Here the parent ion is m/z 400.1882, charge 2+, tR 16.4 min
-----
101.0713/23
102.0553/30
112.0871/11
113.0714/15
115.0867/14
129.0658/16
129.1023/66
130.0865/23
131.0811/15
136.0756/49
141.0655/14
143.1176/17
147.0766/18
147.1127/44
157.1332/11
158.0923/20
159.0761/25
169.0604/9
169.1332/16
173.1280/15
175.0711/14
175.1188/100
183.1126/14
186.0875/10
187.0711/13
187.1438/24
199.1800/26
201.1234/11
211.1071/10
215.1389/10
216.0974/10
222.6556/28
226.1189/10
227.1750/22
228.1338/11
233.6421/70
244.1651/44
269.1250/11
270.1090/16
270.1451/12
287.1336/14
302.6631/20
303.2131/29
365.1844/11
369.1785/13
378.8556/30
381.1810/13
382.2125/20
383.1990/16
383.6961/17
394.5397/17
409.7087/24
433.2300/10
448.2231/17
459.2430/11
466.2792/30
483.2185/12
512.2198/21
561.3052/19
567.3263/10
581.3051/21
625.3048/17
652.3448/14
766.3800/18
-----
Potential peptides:
* SSLMSM(ox)K	0.45
* SSLM(ox)SMK	0.45
Protein's organism: Marchantia polymorpha
Labelled peaks for the first candidate:
-----
101.0713/23 <unassigned>
102.0553/30 <unassigned>
112.0871/11 <unassigned>
113.0714/15 <unassigned>
115.0867/14 <unassigned>
129.0658/16 <unassigned>
129.1023/66 <y1-H2O>
130.0865/23 <y1-NH3>
131.0811/15 <unassigned>
136.0756/49 <unassigned>
141.0655/14 <unassigned>
143.1176/17 <unassigned>
147.0766/18 <a2>
147.1127/44 <y1>
157.1332/11 <unassigned>
158.0923/20 <unassigned>
159.0761/25 <unassigned>
169.0604/9 <unassigned>
169.1332/16 <unassigned>
173.1280/15 <unassigned>
175.0711/14 <b2>
175.1188/100 <unassigned>
183.1126/14 <unassigned>
186.0875/10 <unassigned>
187.0711/13 <unassigned>
187.1438/24 <unassigned>
199.1800/26 <unassigned>
201.1234/11 <unassigned>
211.1071/10 <unassigned>
215.1389/10 <unassigned>
216.0974/10 <unassigned>
222.6556/28 <unassigned>
226.1189/10 <unassigned>
227.1750/22 <unassigned>
228.1338/11 <unassigned>
233.6421/70 <unassigned>
244.1651/44 <unassigned>
269.1250/11 <unassigned>
270.1090/16 <unassigned>
270.1451/12 <b3-H2O>
287.1336/14 <unassigned>
302.6631/20 <unassigned>
303.2131/29 <unassigned>
365.1844/11 <unassigned>
369.1785/13 <unassigned>
378.8556/30 <unassigned>
381.1810/13 <y3>
382.2125/20 <unassigned>
383.1990/16 <unassigned>
383.6961/17 <unassigned>
394.5397/17 <unassigned>
409.7087/24 <unassigned>
433.2300/10 <unassigned>
448.2231/17 <y4-CH4SO>
459.2430/11 <unassigned>
466.2792/30 <unassigned>
483.2185/12 <unassigned>
512.2198/21 <y4>
561.3052/19 <y5-CH4SO>
567.3263/10 <unassigned>
581.3051/21 <unassigned>
625.3048/17 <y5>
652.3448/14 <unassigned>
766.3800/18 <unassigned>
-----

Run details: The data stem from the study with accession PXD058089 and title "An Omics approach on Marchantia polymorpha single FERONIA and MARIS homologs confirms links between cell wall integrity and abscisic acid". The analysed material came from Marchantia polymorpha. Digestion of the proteins employed trypsin. Acquisition details: instrument Q Exactive Plus, fragmentation HCD.